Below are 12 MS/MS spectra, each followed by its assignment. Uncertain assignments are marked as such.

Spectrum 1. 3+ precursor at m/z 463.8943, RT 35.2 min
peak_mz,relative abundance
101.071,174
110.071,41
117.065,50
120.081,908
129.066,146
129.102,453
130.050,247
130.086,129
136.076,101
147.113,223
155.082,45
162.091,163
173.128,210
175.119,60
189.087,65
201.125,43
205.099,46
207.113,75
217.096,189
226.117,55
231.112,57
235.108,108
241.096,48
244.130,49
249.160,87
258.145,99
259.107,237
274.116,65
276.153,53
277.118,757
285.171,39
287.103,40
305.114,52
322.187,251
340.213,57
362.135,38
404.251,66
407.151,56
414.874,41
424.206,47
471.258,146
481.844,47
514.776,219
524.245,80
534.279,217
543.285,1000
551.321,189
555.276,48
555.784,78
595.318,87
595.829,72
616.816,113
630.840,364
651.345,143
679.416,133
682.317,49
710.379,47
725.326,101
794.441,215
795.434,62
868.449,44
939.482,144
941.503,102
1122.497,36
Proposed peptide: (+42.01)-DFGSFDKFKEK [99%]
Modified residues: acetylation on the N-terminus; Calculated monoisotopic mass: 1388.6612 Da; Bond coverage: 10 of 10; Protein: Superoxide dismutase [Mn], mitochondrial (SOD2, P04179)
Ion assignments:
ion	m/z
immonium F	120.08
y1-H2O	129.10
a1	130.05
y1-NH3	130.09
y1	147.11
int. FG	205.10
int. SF-CO	207.11
int. SF-H2O	217.10
int. SF	235.11
int. DK	244.13
y2-H2O	258.15
y2	276.15
a2	277.12
b2-H2O	287.10
b2	305.11
y5^2	340.21
b3	362.14
y3	404.25
y7^2	471.26
y8^2	514.78
y9-H2O^2	534.28
y9^2	543.29
y4	551.32
y10^2	616.82
y5	679.42
y6	794.44
y7	941.50

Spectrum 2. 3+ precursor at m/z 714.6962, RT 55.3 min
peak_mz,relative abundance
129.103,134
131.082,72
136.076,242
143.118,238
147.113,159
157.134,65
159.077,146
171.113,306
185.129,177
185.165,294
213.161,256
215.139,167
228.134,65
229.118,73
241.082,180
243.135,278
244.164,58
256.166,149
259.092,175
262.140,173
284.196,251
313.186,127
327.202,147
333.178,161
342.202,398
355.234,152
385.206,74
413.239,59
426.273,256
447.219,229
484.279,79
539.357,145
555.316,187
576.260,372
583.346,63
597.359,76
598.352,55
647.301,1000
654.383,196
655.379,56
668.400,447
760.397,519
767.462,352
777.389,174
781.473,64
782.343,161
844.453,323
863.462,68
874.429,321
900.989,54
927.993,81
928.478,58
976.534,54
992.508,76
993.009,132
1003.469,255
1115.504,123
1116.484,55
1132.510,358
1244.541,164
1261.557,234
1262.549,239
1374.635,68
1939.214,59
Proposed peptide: VAIAALEVLEEENLAENADK via the M+1 peak [90%]
Modified residues: none; Calculated monoisotopic mass: 2140.0899 Da; Bond coverage: 18 of 19; Protein: Ornithine aminotransferase, mitochondrial (OAT, P04181)
Ion assignments:
ion	m/z
y1-H2O	129.10
a2	143.12
y1	147.11
int. AI-CO	157.13
b2	171.11
int. AI	185.13
int. VL-CO	185.17
int. VL	213.16
int. LE-CO	215.14
int. NL	228.13
int. EV	229.12
int. EE-H2O	241.08
int. LE	243.14
int. AIA	256.17
int. EE	259.09
y2	262.14
b3	284.20
int. AIAA	327.20
y3	333.18
int. LEV	342.20
b4	355.23
int. AALE	385.21
int. ALEV	413.24
b5	426.27
y4	447.22
b6	539.36
y5	576.26
y6	647.30
b7	668.40
y7	760.40
b8	767.46
y8	874.43
y9	1003.47
y10-NH3	1115.50
y10	1132.51
y11-NH3	1244.54
y11	1261.56
y12	1374.64

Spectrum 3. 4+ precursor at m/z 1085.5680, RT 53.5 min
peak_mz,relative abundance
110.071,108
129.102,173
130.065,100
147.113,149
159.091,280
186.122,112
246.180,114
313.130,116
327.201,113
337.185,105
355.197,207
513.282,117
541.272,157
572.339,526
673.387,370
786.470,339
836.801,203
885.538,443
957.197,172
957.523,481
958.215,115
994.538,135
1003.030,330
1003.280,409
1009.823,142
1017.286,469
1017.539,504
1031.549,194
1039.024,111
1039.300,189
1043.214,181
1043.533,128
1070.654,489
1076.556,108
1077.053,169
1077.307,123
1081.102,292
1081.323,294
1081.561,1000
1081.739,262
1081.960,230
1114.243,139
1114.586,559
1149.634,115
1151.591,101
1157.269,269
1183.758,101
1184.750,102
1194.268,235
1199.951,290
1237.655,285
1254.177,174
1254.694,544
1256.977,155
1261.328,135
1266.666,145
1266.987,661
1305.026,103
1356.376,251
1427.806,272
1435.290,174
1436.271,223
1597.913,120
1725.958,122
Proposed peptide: WSGPLSLQEVDEQPQHPLHVTYAGAAVDELGKVLTPTQVK via the M+1 peak [90%]
Modified residues: none; Calculated monoisotopic mass: 4337.2332 Da; Bond coverage: 17 of 39; Protein: Phosphatidylethanolamine-binding protein 1 (PEBP1, P30086)
Ion assignments:
ion	m/z
immonium H	110.07
y1-H2O	129.10
y1	147.11
immonium W	159.09
y2	246.18
b3-H2O	313.13
int. SGPL	355.20
a5	513.28
b5	541.27
y5	572.34
y6	673.39
y7	786.47
y8	885.54
y27^3	957.20
y27^3 M+1	957.52
y10	1070.65
y31^3	1114.24
y31^3 M+1	1114.59
y32^3	1157.27
y33^3	1199.95
y34^3	1237.66
y24^2	1254.18
y35^3	1266.67
y13	1427.81
y27^2	1435.29
y15	1597.91
y17	1725.96

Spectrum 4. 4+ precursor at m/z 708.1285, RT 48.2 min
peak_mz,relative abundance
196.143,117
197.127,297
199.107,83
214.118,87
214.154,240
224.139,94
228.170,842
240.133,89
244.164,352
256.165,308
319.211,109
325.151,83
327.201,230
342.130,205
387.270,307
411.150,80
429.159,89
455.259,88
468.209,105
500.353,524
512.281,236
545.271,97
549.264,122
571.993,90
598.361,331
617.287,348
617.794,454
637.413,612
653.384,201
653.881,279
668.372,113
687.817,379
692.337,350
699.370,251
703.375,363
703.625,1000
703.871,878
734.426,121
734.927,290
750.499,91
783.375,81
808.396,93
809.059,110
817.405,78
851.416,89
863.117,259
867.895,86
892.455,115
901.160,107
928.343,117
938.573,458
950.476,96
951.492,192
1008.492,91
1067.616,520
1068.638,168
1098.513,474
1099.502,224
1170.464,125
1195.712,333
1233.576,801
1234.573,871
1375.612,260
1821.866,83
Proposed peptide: QLEDGRTLSDYNIQKESTLHLVLR via the M+1 peak [90%]
Modified residues: none; Calculated monoisotopic mass: 2827.4828 Da; Bond coverage: 9 of 23
Ion assignments:
ion	m/z
a2	214.15
b2-H2O	224.14
y5^2	319.21
y3	387.27
b4-H2O	468.21
y4	500.35
b10-H2O^2	549.26
y14^3	571.99
y10^2	598.36
y5	637.41
y11-H2O^2	653.38
y11-NH3^2	653.88
b12-H2O^2	687.82
p-H2O^4	703.38
p-NH3^4	703.63
p-NH3^4 M+1	703.87
y6	750.50
b14-H2O^2	808.40
y22^3	863.12
y8	938.57
y9	1067.62
b10-NH3	1098.51
y10	1195.71
b12-NH3	1375.61

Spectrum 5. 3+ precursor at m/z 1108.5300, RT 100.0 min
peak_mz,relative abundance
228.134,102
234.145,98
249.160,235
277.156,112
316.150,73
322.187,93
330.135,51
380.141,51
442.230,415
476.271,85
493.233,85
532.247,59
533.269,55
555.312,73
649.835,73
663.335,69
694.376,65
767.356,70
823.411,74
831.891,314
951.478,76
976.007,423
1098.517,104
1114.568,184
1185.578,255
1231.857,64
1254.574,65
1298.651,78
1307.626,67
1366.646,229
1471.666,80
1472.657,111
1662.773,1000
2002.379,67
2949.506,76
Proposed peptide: YLSEVASGDNKQTTVSNSQQAYQEAFEISK via the M+1 peak [40%] / YLSEVASGDN(+0.98)KQTTVSNSQQAYQEAFEISK [10%] / YLSEVASGDNKQTTVSN(+0.98)SQQAYQEAFEISK [10%] / YLSEVASGDNKQTTVSNSQQ(+0.98)AYQEAFEISK [10%] / something unlisted [30%]
Ion assignments, taking the likeliest candidate:
ion	m/z
y2	234.15
a2	249.16
b2	277.16
int. SEV	316.15
y4	476.27
b4	493.23
b6	663.34
y6	694.38
y8	951.48
y10	1185.58

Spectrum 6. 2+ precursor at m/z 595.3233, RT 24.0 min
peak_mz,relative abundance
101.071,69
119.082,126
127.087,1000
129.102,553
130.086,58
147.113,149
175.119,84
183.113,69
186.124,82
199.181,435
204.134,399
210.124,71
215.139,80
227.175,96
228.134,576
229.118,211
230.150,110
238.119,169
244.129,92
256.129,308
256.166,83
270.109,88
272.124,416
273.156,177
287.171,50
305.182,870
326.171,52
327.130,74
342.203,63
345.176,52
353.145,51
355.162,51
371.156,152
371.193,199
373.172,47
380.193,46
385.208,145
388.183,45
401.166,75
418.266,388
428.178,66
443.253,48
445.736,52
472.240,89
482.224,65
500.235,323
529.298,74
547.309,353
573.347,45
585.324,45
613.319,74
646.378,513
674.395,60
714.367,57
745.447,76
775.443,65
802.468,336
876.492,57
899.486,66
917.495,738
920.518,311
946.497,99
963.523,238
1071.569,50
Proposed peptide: (+43.01)-TKDGVVEITGK [98%]
Modified residues: carbamylation on the N-terminus; Calculated monoisotopic mass: 1188.6350 Da; Bond coverage: 9 of 10; Protein: Heat shock protein beta-1 (HSPB1, P04792)
Ion assignments:
ion	m/z
y1-H2O	129.10
y1-NH3	130.09
y1	147.11
y2-H2O	186.12
y2	204.13
int. IT	215.14
int. VE	229.12
int. KD	244.13
b2-NH3	256.13
int. GVV	256.17
int. DGV	272.12
b2	273.16
y3-H2O	287.17
y3	305.18
int. VEI	342.20
b3-NH3	371.16
int. DGVV	371.19
int. GVVE	385.21
b3	388.18
y4	418.27
b4-NH3	428.18
int. VEIT	443.25
y5-H2O	529.30
y5	547.31
y6	646.38
y7	745.45
y8	802.47
y9-H2O	899.49
y9	917.50

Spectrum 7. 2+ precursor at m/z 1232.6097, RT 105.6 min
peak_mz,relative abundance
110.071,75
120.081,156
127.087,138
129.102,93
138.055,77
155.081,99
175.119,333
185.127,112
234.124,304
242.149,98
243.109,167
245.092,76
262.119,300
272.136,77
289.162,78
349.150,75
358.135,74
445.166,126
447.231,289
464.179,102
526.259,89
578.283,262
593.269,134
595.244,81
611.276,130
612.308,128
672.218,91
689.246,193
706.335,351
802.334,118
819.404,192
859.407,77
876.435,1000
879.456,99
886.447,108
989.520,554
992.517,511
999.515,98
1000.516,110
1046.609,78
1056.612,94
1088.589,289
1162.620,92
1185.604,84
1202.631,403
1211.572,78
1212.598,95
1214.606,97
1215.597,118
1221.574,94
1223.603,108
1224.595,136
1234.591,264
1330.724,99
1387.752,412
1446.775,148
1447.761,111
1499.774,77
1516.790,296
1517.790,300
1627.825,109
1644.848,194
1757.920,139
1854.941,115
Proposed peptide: NFSDNQLQEGKNVIGLQMGTNR via the M+1 peak [90%]
Modified residues: none; Calculated monoisotopic mass: 2462.1972 Da; Bond coverage: 16 of 21; Protein: Transgelin-2 (TAGLN2, P37802)
Ion assignments:
ion	m/z
immonium F	120.08
y1	175.12
a2	234.12
int. QL	242.15
int. NQ	243.11
b2-NH3	245.09
b2	262.12
y2-NH3	272.14
y2	289.16
b3	349.15
int. DNQ	358.14
int. SDNQ	445.17
y4	447.23
b4	464.18
b6-NH3	689.25
y6	706.34
b7-NH3	802.33
y8-NH3	859.41
y8	876.44
y9	989.52
y18^2	1000.52
y10	1088.59
y11-NH3	1185.60
y11	1202.63
p-NH3^2	1223.60
y12	1330.72
y13	1387.75
y14-NH3	1499.77
y14	1516.79
y14 M+1	1517.79
y15-NH3	1627.83
y15	1644.85
y16	1757.92

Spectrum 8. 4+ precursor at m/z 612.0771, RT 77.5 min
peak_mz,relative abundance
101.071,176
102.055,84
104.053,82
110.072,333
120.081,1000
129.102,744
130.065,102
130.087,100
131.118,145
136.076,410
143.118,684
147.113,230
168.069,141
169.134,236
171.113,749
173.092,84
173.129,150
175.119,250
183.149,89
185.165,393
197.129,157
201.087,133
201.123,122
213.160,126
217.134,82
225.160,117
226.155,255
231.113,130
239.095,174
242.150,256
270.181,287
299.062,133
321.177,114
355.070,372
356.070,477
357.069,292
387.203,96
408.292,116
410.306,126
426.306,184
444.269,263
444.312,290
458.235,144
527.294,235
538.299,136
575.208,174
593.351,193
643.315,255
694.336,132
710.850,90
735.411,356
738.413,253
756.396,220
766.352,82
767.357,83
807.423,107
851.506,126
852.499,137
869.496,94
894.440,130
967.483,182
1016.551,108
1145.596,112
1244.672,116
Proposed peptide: VAVIQFSDDPKVEFLLNAHSSK via the M+1 peak [90%]
Modified residues: none; Calculated monoisotopic mass: 2443.2747 Da; Bond coverage: 12 of 21; Protein: Collagen alpha-3(VI) chain (COL6A3, P12111)
Ion assignments:
ion	m/z
immonium Q	101.07
immonium E	102.06
immonium H	110.07
immonium F	120.08
y1-H2O	129.10
y1-NH3	130.09
a2	143.12
y1	147.11
b2	171.11
b3	270.18
y3	321.18
y4	458.24
y6	643.32
y13^2	735.41
y7	756.40
y17^2	967.48
y9	1016.55
y10	1145.60
y11	1244.67

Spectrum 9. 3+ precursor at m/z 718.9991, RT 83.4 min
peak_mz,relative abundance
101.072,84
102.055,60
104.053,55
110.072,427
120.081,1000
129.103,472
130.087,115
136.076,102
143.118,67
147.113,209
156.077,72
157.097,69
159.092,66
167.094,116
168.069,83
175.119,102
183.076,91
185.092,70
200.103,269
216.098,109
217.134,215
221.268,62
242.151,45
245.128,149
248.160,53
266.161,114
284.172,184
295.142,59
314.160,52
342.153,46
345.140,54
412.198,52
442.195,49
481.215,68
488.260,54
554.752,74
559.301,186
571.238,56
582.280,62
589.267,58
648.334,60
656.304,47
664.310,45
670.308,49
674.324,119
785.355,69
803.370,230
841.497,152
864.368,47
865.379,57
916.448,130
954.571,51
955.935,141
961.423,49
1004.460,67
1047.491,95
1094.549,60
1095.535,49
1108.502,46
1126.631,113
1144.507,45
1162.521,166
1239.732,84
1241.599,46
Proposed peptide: FPSQEEFKDMIEDAGFHK [99%]
Modified residues: none; Calculated monoisotopic mass: 2153.9728 Da; Bond coverage: 13 of 17; Protein: 2-methoxy-6-polyprenyl-1,4-benzoquinol methylase, mitochondrial (COQ5, Q5HYK3)
Ion assignments:
ion	m/z
immonium Q	101.07
immonium E	102.06
immonium M	104.05
immonium H	110.07
immonium F	120.08
y1-H2O	129.10
y1-NH3	130.09
y1	147.11
int. PS-CO	157.10
int. PS	185.09
int. SQ	216.10
a2	217.13
b2	245.13
y2-H2O	266.16
y2	284.17
int. SQE	345.14
int. PSQE	442.20
y4	488.26
b9^2	554.75
y5	559.30
int. PSQEE	571.24
b5	589.27
y6	674.32
y7-H2O	785.36
y7	803.37
b7	865.38
y8	916.45
y16^2	955.94
y17^2	1004.46
y9	1047.49
b9	1108.50
y10-H2O	1144.51
y10	1162.52

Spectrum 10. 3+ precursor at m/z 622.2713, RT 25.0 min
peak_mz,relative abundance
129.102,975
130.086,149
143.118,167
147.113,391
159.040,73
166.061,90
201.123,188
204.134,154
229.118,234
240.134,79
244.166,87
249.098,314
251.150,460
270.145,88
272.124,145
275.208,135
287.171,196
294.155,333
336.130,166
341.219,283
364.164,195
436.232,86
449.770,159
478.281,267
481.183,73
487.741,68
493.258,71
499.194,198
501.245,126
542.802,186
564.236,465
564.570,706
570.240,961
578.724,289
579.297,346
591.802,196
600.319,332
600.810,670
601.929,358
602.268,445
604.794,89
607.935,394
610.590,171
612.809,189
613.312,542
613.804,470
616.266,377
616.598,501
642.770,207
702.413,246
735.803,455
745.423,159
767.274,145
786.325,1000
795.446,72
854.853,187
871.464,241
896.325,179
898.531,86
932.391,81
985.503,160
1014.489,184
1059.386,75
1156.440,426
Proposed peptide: (+43.01)-IHTGEKPYQC(+57.02)DEC(+57.02)GK [99%]
Modified residues: carbamylation on the N-terminus, carbamidomethylation on C10 and carbamidomethylation on C13; Calculated monoisotopic mass: 1863.7880 Da; Bond coverage: 10 of 14; Protein: Zinc finger and SCAN domain-containing protein 12 (ZSCAN12, O43309)
Ion assignments:
ion	m/z
a1	129.10
y1-NH3	130.09
y1	147.11
y2	204.13
b2	294.16
y3	364.16
y14^3	570.24
y9^2	578.72
p-H2O^3	616.27
p-NH3^3	616.60
y10^2	642.77
y12^2	735.80
y13^2	786.33
y14^2	854.85
y7	896.33
y8	1059.39
y9	1156.44

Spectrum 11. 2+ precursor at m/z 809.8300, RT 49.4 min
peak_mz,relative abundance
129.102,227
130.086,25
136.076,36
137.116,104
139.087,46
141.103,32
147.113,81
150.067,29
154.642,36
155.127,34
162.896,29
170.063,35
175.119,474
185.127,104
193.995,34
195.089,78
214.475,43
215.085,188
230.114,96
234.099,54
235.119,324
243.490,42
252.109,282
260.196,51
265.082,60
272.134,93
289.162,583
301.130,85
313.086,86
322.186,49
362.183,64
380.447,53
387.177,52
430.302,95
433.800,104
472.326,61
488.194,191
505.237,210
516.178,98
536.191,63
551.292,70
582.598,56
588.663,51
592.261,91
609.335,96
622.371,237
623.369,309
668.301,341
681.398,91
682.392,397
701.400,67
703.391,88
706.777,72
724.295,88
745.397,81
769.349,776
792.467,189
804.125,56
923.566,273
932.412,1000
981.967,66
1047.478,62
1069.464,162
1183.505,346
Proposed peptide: (+43.01)-M(+15.99)MNGGHYTYSENR [45%] / (+43.01)-MM(+15.99)NGGHYTYSENR [45%]
Protein: Parkinson disease protein 7 (PARK7, Q99497)
Ion assignments, taking the likeliest candidate:
ion	m/z
immonium Y	136.08
y1	175.12
int. GH	195.09
int. GGH	252.11
y2-NH3	272.13
y2	289.16
int. HY	301.13
y4	505.24
y10^2	592.26
y5	668.30
y6	769.35
y7	932.41
y8	1069.46
y10	1183.51

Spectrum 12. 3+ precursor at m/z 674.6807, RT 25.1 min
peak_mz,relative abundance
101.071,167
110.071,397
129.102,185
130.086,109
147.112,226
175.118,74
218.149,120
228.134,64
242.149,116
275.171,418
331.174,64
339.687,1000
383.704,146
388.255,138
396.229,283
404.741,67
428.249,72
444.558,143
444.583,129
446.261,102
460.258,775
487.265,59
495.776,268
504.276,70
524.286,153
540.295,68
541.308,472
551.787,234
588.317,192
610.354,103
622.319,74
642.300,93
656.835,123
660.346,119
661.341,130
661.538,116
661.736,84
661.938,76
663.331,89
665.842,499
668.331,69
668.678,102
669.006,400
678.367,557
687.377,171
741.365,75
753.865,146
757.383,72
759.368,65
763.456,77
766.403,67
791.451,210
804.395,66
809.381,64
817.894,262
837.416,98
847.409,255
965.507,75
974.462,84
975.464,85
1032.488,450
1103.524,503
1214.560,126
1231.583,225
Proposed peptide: (+43.01)-REIVHLQAGQC(+57.02)GNQIGAK [50%] / (+43.01)-REIVHIQAGQC(+57.02)GNQIGAK [50%]
Ion assignments, taking the likeliest candidate:
ion	m/z
immonium Q	101.07
immonium H	110.07
y1-H2O	129.10
y1-NH3	130.09
y1	147.11
y2	218.15
int. LQ	242.15
y3	275.17
b5-NH3^2	331.17
b5^2	339.69
y4	388.26
b6^2	396.23
b7^2	460.26
b8-NH3^2	487.27
b8^2	495.78
b9^2	524.29
b4	541.31
b10^2	588.32
b5-NH3	661.34
b11^2	668.33
p-H2O^3	668.68
p-NH3^3	669.01
b5	678.37
y7	687.38
y14^2	741.37
b13^2	753.87
a6	763.46
b6	791.45
b14-NH3^2	809.38
b14^2	817.89
y8	847.41
y9	975.46
y10	1032.49
y11	1103.52
y12-NH3	1214.56
y12	1231.58

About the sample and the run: Source species: Homo sapiens. Proteolysis was carried out with trypsin. Fragmented by HCD.